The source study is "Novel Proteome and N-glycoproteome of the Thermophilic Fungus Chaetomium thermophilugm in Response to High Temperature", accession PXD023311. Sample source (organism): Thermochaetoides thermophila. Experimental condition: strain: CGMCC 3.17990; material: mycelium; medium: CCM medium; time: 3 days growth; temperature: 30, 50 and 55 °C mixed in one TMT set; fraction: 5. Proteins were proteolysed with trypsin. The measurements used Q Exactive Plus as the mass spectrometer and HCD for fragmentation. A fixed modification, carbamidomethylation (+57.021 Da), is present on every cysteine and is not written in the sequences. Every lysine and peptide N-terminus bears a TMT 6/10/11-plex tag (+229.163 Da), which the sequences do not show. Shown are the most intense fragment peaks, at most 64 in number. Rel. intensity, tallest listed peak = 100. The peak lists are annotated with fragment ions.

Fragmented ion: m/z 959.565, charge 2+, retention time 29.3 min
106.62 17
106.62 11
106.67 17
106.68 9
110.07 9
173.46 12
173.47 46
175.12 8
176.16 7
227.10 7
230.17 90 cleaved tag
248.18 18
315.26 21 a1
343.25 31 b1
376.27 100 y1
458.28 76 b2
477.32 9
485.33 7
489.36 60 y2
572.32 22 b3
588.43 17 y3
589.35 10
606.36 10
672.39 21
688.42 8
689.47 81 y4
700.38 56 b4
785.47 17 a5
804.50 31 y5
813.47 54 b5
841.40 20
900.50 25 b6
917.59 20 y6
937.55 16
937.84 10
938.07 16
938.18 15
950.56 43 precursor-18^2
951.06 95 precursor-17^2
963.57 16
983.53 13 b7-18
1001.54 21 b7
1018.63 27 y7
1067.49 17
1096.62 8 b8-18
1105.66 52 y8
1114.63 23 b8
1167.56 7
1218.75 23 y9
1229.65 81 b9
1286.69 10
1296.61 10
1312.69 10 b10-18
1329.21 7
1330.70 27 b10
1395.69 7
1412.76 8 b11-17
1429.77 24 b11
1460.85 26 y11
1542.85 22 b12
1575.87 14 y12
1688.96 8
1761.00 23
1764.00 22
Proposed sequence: LDNQLSTLDTVIK
Match probability: 0.99
Calculated monoisotopic mass: 1917.1188 Da
From protein: Peroxisomal membrane protein PEX14 (CTHT_0043690, G0S8W7)
Location: 172-184
Species: Chaetomium thermophilum
Stretches of unproven order: none